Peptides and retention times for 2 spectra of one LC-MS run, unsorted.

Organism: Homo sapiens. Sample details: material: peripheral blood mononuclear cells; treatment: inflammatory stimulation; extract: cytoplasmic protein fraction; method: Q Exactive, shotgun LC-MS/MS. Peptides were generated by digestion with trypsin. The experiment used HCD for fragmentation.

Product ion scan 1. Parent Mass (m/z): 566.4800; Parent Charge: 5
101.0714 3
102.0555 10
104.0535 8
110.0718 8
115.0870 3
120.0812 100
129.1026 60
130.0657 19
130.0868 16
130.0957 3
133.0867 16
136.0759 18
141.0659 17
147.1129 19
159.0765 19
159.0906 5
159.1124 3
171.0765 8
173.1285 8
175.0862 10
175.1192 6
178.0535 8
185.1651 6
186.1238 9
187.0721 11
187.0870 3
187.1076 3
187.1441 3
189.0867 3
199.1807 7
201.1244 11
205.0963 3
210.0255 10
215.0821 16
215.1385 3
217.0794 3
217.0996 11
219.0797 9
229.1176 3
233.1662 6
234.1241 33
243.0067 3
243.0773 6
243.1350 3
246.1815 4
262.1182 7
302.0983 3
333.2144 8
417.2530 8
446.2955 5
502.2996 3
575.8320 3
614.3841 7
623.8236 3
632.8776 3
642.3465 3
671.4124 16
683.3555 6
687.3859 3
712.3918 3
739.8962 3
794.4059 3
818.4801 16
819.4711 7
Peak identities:
147.1129  y1 +K
246.1815  y2 +V
333.2144  y3 +S
446.2955  y4 +L
614.3841  y6 +PA
671.4124  y7 +G
818.4801  y8 +F
502.2996  y10(2+) +GK
575.8320  y11(2+) +F
712.3918  y19(3+)
794.4059  y21(3+) +DM
262.1182  b2 +NF
129.1026  y1-H2O
130.0868  y1-NH3
215.1385  y4-NH3(2+)
234.1241  a2
302.0983  internal-GED
102.0555  imm E
104.0535  imm M
120.0812  imm F
Likeliest peptide: NFGEDMDDERLKDLFGKFGPALSVK
Certainty: 90%
tR = 194.6 min

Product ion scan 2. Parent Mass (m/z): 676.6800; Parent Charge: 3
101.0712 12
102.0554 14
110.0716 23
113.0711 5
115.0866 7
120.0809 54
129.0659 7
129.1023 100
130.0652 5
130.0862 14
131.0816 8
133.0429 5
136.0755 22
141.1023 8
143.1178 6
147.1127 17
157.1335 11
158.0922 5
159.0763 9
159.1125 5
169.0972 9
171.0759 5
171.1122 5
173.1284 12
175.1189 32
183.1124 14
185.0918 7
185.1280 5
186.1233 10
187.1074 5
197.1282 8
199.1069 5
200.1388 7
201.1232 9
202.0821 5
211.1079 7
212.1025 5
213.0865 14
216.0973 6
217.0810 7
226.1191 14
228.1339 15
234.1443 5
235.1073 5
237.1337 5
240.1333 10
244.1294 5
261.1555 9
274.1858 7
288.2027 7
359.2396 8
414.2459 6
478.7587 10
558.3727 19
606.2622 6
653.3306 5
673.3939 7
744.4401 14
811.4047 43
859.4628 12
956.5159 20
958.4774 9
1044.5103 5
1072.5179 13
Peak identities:
175.1189  y1 +R
288.2027  y2 +L
359.2396  y3 +A
558.3727  y5 +AK
673.3939  y6 +D
744.4401  y7 +A
859.4628  y8 +D
956.5159  y9 +P
478.7587  y9(2+)
159.0763  b2 +GT
414.2459  b4 +VR
811.4047  b8
958.4774  b9 +F
1072.5179  b10 +N
158.0922  y1-NH3
240.1333  b3-H2O
131.0816  a2
120.0809  imm F
Likeliest peptide: GTVRPANDFNPDADAKALR
Certainty: 99%
tR = 40.5 min